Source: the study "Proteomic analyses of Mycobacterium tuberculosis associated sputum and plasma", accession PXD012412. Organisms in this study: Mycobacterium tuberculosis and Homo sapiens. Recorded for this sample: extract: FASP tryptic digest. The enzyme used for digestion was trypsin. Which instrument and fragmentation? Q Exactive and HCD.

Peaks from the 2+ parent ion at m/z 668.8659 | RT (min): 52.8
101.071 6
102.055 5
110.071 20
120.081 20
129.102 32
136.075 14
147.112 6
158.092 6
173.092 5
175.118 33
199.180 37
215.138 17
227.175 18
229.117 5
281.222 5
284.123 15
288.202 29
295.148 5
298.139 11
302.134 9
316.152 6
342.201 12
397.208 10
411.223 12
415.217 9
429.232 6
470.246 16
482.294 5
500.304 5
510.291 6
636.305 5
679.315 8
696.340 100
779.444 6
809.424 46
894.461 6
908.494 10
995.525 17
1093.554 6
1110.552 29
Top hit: LLDSVLPESAHR
Estimated confidence: 0.90
Chemical formula: C58H97N17O19 | Monoisotopic mass: 1335.7147 Da | Backbone bonds with an ion: 7 of 11 | From protein: BPI fold-containing family B member 1 (BPIFB1, Q8TDL5) | Position in protein: 305-316 | Measured neutral mass: 1335.717 Da | Residues the ladder does not order: P7-E8, S9-H11
Fragment assignments:
Imm-E 102.06
Imm-H 110.07
y1-NH3 158.09
y1 175.12
a2 199.18
b2 227.18
LD internal 229.12
DSV-H2O internal 284.12
y2-NH3 295.15
LDS-H2O internal 298.14
DSV internal 302.13
LDS internal 316.15
b3 342.20
b4-H2O 411.22
LDSV internal 415.22
b4 429.23
y4 470.25
b5-H2O 510.29
y6-NH3 679.32
y6 696.34
y7 809.42
y8 908.49
y9 995.53
y10 1110.55